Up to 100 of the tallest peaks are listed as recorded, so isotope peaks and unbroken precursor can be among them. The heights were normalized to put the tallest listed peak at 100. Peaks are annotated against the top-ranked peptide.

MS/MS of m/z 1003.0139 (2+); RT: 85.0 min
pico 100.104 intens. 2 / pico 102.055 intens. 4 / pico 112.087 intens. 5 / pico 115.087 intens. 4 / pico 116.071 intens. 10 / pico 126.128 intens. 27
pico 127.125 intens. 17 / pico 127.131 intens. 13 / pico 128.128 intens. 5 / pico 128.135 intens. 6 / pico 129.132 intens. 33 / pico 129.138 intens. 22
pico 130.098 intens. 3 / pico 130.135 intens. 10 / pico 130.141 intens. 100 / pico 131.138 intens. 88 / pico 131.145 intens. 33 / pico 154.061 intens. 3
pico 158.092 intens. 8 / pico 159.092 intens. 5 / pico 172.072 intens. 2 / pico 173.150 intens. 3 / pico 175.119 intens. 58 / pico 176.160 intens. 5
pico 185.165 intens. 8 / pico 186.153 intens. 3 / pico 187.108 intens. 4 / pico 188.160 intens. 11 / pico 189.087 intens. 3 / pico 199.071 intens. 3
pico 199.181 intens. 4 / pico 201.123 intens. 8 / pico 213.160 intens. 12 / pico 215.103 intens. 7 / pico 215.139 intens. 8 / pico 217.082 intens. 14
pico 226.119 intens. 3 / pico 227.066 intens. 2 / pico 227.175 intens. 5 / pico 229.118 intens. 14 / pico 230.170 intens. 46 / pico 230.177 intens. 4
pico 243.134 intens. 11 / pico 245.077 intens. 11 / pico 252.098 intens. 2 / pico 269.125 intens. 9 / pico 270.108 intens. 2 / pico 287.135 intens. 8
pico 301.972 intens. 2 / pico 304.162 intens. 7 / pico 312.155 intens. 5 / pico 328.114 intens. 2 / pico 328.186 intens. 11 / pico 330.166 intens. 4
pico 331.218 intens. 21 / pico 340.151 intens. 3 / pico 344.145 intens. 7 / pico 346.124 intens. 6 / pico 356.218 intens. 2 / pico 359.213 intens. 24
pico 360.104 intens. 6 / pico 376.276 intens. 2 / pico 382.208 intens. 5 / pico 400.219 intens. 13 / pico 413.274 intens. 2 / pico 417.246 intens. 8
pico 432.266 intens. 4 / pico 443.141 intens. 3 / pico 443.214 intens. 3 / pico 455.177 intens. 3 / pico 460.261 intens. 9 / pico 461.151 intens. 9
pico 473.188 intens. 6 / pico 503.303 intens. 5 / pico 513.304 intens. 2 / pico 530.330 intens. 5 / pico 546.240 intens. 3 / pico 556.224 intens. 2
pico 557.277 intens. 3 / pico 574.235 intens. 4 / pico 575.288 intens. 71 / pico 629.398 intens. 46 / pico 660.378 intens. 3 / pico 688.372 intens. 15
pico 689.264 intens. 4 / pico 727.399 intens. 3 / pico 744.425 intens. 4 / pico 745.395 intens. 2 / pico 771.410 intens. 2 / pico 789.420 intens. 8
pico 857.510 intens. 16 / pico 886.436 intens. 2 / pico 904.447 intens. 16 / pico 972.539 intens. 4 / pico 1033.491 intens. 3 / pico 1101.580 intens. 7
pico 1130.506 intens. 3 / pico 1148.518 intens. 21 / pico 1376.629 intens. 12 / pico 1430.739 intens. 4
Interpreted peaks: {"130.141": "reporter ion", "131.138": "reporter ion", "575.288": "b3", "175.119": "y1", "230.170": "tag ion", "629.398": "y5", "131.145": "reporter ion", "129.132": "reporter ion", "126.128": "reporter ion", "359.213": "b1", "129.138": "reporter ion", "331.218": "a1", "1148.518": "b8", "127.125": "reporter ion", "904.447": "b6", "857.510": "y7", "688.372": "b4", "217.082": "internal TD", "229.118": "internal DI", "127.131": "reporter ion", "400.219": "y3-NH3", "213.160": "internal VI", "1376.629": "b10", "245.077": "internal DE", "328.186": "internal IDV", "243.134": "internal LE", "130.135": "reporter ion", "461.151": "internal TDED", "460.261": "b2", "287.135": "y2-NH3", "201.123": "internal DI-CO", "789.420": "b5", "185.165": "internal VI-CO", "158.092": "y1-NH3", "215.139": "internal IT", "417.246": "y3", "344.145": "internal DID", "1101.580": "y9", "304.162": "y2", "215.103": "internal DV", "360.104": "internal DED", "473.188": "internal DEDI", "346.124": "internal TDE", "128.135": "reporter ion", "128.128": "reporter ion", "112.087": "imm R-NH3", "227.175": "internal IL", "530.330": "y4", "312.155": "internal TDI-H2O", "972.539": "y8", "330.166": "internal TDI", "432.266": "a2", "199.181": "internal IL-CO", "102.055": "imm E", "1430.739": "y12", "744.425": "y6", "187.108": "internal DV-CO", "1130.506": "b8-H2O", "1033.491": "b7", "727.399": "y6-NH3", "660.378": "a4", "557.277": "b3-H2O", "199.071": "internal TD-H2O", "443.214": "internal DIDV", "189.087": "internal TD-CO", "227.066": "internal DE-H2O", "328.114": "internal TDE-H2O", "356.218": "internal ILE", "886.436": "b6-H2O", "513.304": "y4-NH3", "771.410": "b5-H2O"}
Call: [+229.1629]-ETDITDEDIDVILER
How sure: 0.99
Modified residues: a TMT 6/10/11-plex tag on the N-terminus | Monoisotopic mass: 2004.0102 Da | Error: +1.5 ppm | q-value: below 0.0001 | Source protein: Chromatin-remodeling complex ATPase chain Iswi (Iswi, Q24368) | Species: Drosophila melanogaster | Precursor neutral mass: 2004.013 Da

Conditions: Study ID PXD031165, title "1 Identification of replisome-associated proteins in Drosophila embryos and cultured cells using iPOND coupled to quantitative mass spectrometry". The analysed material came from Drosophila melanogaster. Experimental condition: material: whole embryos; time: 3-5 h after egg laying (post-MZT); extract: iPOND streptavidin pull-down of EdU-labelled nascent chromatin; multiplexed conditions: EdU pulse and thymidine chase replicates. The digestion used trypsin. MS/MS fragmentation: HCD.